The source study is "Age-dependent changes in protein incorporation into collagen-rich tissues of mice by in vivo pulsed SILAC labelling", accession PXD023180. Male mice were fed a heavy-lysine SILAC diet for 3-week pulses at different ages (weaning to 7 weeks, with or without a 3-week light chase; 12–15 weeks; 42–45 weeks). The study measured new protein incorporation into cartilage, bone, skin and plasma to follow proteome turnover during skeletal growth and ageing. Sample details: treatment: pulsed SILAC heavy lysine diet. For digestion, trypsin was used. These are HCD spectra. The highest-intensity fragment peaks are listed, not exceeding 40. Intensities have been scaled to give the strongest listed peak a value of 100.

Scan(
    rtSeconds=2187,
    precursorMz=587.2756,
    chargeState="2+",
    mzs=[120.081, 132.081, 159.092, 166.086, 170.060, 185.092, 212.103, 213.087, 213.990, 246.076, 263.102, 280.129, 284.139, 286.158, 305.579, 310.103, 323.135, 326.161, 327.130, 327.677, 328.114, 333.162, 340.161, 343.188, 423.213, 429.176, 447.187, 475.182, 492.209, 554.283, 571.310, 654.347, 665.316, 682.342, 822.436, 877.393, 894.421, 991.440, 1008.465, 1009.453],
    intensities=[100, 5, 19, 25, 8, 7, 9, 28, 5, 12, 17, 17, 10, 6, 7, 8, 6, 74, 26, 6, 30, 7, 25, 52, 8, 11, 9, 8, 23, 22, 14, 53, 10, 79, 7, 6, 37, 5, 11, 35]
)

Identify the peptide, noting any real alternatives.
1. WRPNQPDNF | very high, 99%

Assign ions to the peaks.
ion	m/z
immonium F	120.081
immonium W	159.092
y1	166.086
internal-PD-CO	185.092
internal-PN	212.103
internal-PD	213.087
y2-NH3	263.102
y2	280.129
b2-NH3	326.161
internal-PDN	327.130
b5-NH3^2	333.162
internal-PNQ	340.161
b2	343.188
b3-NH3	423.213
y4-NH3	475.182
y4	492.209
b4	554.283
a5	654.347
b5-NH3	665.316
b5	682.342
b7-NH3	877.393
b7	894.421
b8-NH3	991.440
b8	1008.465

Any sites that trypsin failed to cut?
Missed sites: 0.

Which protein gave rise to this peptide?
Aggrecan core protein (Acan, Q61282), residues 2003 to 2011.

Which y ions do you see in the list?
y1, y2 and y4.